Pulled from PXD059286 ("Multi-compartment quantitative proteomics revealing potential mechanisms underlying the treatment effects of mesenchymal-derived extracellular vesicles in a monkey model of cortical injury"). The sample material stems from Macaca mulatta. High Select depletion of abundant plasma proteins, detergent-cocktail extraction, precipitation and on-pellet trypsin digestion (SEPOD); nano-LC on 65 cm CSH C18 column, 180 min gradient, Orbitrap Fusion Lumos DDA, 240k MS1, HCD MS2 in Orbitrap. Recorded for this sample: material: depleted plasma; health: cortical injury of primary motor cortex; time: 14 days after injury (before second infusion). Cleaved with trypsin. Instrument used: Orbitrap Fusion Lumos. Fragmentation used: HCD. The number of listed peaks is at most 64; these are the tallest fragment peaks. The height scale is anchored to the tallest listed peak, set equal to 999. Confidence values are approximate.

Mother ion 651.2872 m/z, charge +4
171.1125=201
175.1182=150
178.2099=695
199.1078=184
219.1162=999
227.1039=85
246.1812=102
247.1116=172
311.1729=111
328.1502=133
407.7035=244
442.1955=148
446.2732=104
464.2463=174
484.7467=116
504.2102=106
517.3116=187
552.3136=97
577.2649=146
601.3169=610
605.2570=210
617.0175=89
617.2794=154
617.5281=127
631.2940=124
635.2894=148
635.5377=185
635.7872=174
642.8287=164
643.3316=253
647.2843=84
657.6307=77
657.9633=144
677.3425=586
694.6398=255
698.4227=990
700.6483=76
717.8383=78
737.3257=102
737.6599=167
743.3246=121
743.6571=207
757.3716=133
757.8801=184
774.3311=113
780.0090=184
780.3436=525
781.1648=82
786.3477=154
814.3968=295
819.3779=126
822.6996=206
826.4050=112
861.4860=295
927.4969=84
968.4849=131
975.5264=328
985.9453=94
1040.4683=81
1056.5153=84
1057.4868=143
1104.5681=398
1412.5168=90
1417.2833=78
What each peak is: 219.1162 (a2), 677.3425 (y6), 814.3968 (y7), 407.7035 (y7++), 743.6571 (y18+++ isotope), 517.3116 (y5), 635.5377 (precursor-CH4SO++++ isotope), 757.8801 (y13++ isotope), 464.2463 (y8++), 635.7872 (precursor-CH4SO++++ 2nd isotope), 247.1116 (b2), 175.1182 (y1), 635.2894 (precursor-CH4SO++++), 657.9633 (y16+++ isotope), 757.3716 (y13++), 743.3246 (y18+++), 311.1729 (b3-CH4SO), 504.2102 (b4), 446.2732 (y4), 985.9453 (y16++), 1056.5153 (y9), 927.4969 (y8), 657.6307 (y16+++)
Proposed peptides:
1. M[+15.9949]VQEQC[+57.0215]C[+57.0215]HSQLEELHC[+57.0215]ATGIR (99%)
Modifications: oxidation on M1, carbamidomethylation on C6, carbamidomethylation on C7 and carbamidomethylation on C16 | Share of listed intensity explained: 36% | Backbone bonds with an ion: 12 of 20 | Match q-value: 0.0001 | Taxon: Macaca mulatta | Measured neutral mass: 2601.120 Da
Probably co-isolated: TPENYPNAGLVK/2 at m/z 651.84, with 199.1078 (b2), 246.1812 (y2), 328.1502 (b3), 442.1955 (b4), 605.2570 (b5), 698.4227 (y7), 861.4860 (y8), 975.5264 (y9), 1104.5681 (y10)